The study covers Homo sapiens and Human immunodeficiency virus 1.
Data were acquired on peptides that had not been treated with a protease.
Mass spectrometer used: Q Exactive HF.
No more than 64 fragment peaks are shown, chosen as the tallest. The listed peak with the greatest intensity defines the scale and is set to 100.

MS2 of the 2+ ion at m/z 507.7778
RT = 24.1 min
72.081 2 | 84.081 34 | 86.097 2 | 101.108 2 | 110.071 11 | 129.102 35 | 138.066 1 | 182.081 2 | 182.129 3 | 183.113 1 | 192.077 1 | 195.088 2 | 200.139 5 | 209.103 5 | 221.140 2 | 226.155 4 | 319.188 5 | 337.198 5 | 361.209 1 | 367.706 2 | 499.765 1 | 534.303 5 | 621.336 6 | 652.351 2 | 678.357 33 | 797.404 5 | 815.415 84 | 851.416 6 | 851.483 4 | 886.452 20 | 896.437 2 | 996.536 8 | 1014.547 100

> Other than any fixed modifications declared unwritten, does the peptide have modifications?
No modification to report.

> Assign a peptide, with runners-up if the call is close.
{"KAHGSPRVY": "99%"}

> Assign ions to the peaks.
1014.547 (precursor); 815.415 (y7); 84.081 (immonium K-NH3); 678.357 (y6); 886.452 (y8); 110.071 (immonium H); 621.336 (y5); 209.103 (internal AH); 337.198 (b3); 797.404 (y7-H2O); 319.188 (b3-H2O); 200.139 (b2); 534.303 (y4); 182.129 (b2-H2O); 101.108 (a1); 72.081 (immonium V); 195.088 (internal HG); 367.706 (b7^2); 182.081 (y1); 183.113 (b2-NH3)

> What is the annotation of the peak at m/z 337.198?
The signal at m/z 337.198 corresponds to b3, namely the first 3 residues (KAH), charge 1+.

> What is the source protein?
C-type lectin domain family 17, member A (CLEC17A, Q6ZS10, Homo sapiens), residues 303 to 311.

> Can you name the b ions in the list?
b2, b3 and b7.

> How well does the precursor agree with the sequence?
We calculate m/z 507.7776, so the error is +0.4 ppm.